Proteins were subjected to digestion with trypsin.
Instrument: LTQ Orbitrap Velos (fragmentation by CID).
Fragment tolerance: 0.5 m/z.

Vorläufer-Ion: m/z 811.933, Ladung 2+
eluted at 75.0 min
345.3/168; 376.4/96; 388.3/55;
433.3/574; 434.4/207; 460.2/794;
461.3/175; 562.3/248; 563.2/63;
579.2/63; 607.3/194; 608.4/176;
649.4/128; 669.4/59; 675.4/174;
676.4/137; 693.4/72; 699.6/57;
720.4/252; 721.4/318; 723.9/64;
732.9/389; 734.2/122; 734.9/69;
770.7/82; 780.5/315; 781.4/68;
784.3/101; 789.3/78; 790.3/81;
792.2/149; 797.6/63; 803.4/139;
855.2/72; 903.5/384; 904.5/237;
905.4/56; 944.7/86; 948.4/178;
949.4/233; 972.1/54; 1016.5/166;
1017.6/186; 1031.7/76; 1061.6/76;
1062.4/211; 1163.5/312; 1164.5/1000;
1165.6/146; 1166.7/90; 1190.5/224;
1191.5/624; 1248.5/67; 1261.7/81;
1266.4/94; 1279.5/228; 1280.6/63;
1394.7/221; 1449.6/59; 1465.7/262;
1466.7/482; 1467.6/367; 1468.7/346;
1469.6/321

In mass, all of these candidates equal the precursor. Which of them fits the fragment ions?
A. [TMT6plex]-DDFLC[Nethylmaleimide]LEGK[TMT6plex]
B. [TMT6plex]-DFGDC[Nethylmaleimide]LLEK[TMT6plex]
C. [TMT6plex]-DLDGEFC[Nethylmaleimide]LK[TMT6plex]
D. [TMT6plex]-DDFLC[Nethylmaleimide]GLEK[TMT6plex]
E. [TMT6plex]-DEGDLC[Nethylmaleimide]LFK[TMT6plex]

Option A: [TMT6plex]-DDFLC[Nethylmaleimide]LEGK[TMT6plex]. Matches (b and y ions) = 14 for A, 2 for B, 3 for C, 10 for D and 2 for E.

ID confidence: very strong, 99%
Peak assignments:
| m/z | ion |
|---|---|
| 345.3 | b1 |
| 376.4 | y1 |
| 433.3 | y2 |
| 434.4 | y2 isotope |
| 460.2 | b2 |
| 461.3 | b2 isotope |
| 562.3 | y3 |
| 563.2 | y3 isotope |
| 579.2 | a3 |
| 607.3 | b3 |
| 675.4 | y4 |
| 720.4 | b4 |
| 903.5 | y5 |
| 904.5 | y5 isotope |
| 948.4 | b5 |
| 1016.5 | y6 |
| 1061.6 | b6 |
| 1163.5 | y7 |
| 1190.5 | b7 |
| 1261.7 | y8-NH3 |